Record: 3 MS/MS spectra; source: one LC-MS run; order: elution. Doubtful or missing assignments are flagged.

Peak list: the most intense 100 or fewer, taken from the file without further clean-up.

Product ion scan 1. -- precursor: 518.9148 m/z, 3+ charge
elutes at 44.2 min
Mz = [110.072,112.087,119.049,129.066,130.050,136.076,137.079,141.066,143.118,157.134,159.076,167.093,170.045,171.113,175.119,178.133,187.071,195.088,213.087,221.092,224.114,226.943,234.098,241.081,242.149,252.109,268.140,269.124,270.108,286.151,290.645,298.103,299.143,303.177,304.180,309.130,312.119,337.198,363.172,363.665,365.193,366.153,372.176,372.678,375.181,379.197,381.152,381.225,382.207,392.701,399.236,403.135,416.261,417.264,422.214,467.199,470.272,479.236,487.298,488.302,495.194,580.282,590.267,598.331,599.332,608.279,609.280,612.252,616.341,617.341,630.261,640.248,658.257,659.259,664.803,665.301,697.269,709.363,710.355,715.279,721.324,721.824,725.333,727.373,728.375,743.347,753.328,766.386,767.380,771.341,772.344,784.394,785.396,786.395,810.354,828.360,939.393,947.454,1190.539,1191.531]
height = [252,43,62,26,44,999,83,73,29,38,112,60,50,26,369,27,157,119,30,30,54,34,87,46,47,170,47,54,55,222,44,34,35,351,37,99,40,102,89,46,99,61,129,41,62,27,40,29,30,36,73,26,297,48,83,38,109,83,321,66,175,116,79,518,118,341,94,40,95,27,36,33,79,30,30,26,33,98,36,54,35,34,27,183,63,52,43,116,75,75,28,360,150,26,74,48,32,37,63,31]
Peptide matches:
- IGGHGGEYGE(-h2o)EALQR (likely, 65%)
- IGGHGGEYGEE(-h2o)ALQR (long shot, 20%)
Fragment matches under the best match:
- 110.072: Imm-H
- 112.087: Imm-R-17
- 136.076: Imm-Y
- 137.079: Imm-Y M+1
- 143.118: a2
- 159.076: GE-28 internal
- 167.093: GH-28 internal
- 171.113: b2
- 175.119: y1
- 187.071: GE internal
- 195.088: GH internal
- 213.087: E(-h2o)E-28 internal
- 221.092: YG internal
- 241.081: E(-h2o)E internal
- 242.149: LQ internal
- 252.109: GGH internal
- 286.151: y2-17
- 298.103: GE(-h2o)E internal
- 303.177: y2
- 304.180: y2 M+1
- 309.130: GGHG internal
- 312.119: E(-h2o)EA internal
- 337.198: a4
- 365.193: b4
- 381.152: HGGE internal
- 392.701: y7^2+
- 399.236: y3-17
- 416.261: y3
- 417.264: y3 M+1
- 422.214: b5
- 470.272: y4-17
- 479.236: b6
- 487.298: y4
- 488.302: y4 M+1
- 580.282: a7
- 590.267: b7-18
- 598.331: y5-18
- 599.332: y5-18 M+1
- 608.279: b7
- 609.280: b7 M+1
- 616.341: y5
- 617.341: y5 M+1
- 709.363: y6-18
- 721.324: y14^2+
- 721.824: y14^2+ M+1
- 727.373: y6
- 728.375: y6 M+1
- 743.347: a8
- 753.328: b8-18
- 766.386: y7-18
- 771.341: b8
- 772.344: b8 M+1
- 784.394: y7
- 785.396: y7 M+1
- 786.395: y7 M+2
- 810.354: b9-18
- 828.360: b9
- 939.393: b10
- 947.454: y8
- 1190.539: y11

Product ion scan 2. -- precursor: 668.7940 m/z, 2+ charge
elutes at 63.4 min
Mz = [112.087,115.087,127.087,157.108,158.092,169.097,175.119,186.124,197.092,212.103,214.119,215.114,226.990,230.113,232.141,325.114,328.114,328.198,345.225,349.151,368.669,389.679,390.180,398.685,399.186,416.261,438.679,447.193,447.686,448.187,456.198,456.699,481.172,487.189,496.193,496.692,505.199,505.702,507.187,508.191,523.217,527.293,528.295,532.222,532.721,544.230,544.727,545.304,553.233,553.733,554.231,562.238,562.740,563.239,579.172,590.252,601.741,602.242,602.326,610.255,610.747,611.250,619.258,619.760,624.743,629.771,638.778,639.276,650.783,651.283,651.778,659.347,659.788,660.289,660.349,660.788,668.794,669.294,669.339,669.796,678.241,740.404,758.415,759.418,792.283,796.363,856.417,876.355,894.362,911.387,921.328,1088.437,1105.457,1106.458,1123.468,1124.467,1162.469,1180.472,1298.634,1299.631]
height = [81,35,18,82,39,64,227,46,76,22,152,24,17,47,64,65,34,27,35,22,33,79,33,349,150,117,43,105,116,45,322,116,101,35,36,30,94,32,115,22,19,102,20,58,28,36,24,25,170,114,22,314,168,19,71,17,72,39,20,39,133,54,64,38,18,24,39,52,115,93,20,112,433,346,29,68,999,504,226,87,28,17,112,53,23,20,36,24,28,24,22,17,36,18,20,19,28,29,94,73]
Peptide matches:
- VNPDDVGGEALGR with a calcium ion in place of two protons (+37.947 Da) (unlocalised) (very likely, 90%)
Fragment matches:
- 112.087: Imm-R-17
- 157.108: y1-18
- 158.092: y1-17
- 175.119: y1
- 186.124: a2
- 197.092: b2-17
- 212.103: NP internal
- 214.119: b2
- 215.114: y2-17
- 232.141: y2
- 328.198: y3-17
- 345.225: y3
- 416.261: y4
- 505.199: y10-17^2+
- 505.702: y10-17^2+ M+1
- 527.293: y5-18
- 528.295: y5-18 M+1
- 545.304: y5
- 553.233: y11-18^2+
- 553.733: y11-18^2+ M+1
- 554.231: y11-18^2+ M+2
- 562.238: y11^2+
- 562.740: y11^2+ M+1
- 563.239: y11^2+ M+2
- 579.172: b5
- 602.326: y6
- 610.255: y12-18^2+
- 610.747: y12-17^2+
- 611.250: y12-17^2+ M+1
- 619.258: y12^2+
- 619.760: y12^2+ M+1
- 659.347: y7
- 659.788: parent-18^2+
- 660.289: parent-18^2+ M+1
- 660.349: y7 M+1
- 660.788: parent-18^2+ M+2
- 668.794: parent^2+
- 669.294: parent^2+ M+1
- 669.796: parent^2+ M+2
- 678.241: b6
- 740.404: y8-18
- 758.415: y8
- 759.418: y8 M+1
- 792.283: b8
- 856.417: y9-17
- 921.328: b9
- 1105.457: b11
- 1106.458: b11 M+1
- 1123.468: y11
- 1124.467: y11 M+1
- 1162.469: b12

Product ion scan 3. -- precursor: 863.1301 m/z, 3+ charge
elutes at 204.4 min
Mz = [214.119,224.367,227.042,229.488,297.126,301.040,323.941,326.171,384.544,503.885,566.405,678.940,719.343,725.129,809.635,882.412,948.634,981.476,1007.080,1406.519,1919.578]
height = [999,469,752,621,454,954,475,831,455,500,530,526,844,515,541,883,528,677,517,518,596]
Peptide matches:
- VNPVEIGAESLASLLIVYPW(diox)TQR (long shot, 35%)
Fragment matches:
- 214.119: b2
- 326.171: PVE internal
- 719.343: y5
- 882.412: y6
- 981.476: y7

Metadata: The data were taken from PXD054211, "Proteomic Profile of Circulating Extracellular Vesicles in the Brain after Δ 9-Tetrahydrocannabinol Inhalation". The sample originates from Rattus norvegicus. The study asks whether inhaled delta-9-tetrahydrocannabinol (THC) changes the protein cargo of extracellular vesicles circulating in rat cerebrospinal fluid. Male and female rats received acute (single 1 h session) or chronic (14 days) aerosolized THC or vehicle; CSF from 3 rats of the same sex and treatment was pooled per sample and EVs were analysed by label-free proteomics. Cleaved with trypsin. The measurements were made on Q Exactive HF-X.